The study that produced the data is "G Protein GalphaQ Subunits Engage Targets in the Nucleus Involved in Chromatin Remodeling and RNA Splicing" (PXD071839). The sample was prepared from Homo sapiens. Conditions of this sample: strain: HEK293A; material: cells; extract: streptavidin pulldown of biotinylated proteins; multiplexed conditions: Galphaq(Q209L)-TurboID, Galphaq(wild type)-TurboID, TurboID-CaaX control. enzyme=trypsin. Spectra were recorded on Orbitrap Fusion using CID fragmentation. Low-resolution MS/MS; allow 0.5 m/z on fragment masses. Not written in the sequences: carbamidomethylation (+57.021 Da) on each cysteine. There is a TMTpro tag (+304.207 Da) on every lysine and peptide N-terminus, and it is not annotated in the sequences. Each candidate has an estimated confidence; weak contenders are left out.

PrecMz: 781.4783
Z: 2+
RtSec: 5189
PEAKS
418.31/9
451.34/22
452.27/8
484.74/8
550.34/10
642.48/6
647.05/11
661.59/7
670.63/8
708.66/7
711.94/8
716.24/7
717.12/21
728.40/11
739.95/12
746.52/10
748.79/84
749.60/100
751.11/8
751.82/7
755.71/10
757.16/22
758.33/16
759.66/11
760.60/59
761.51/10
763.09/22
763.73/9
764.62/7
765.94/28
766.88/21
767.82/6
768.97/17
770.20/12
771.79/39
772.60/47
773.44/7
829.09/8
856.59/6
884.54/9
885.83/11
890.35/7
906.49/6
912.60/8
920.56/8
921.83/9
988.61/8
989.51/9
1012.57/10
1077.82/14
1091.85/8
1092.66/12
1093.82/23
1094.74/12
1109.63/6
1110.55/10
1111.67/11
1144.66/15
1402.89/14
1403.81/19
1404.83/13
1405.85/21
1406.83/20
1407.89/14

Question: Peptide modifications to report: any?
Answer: No reportable modification.

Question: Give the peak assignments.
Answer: 451.34 y1 +K, 550.34 y2 +V, 920.56 y5 +ELQ, 1144.66 y7 +SH, 418.31 b1 +I, 642.48 b3 +SH, 884.54 b5 +EL, 1012.57 b6 +Q, 1111.67 b7 +V, 661.59 y3-NH3, 856.59 a5, 772.60 p-H2O++, 452.27 y1 iso1

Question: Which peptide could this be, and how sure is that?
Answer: ISHELQVK - 0.98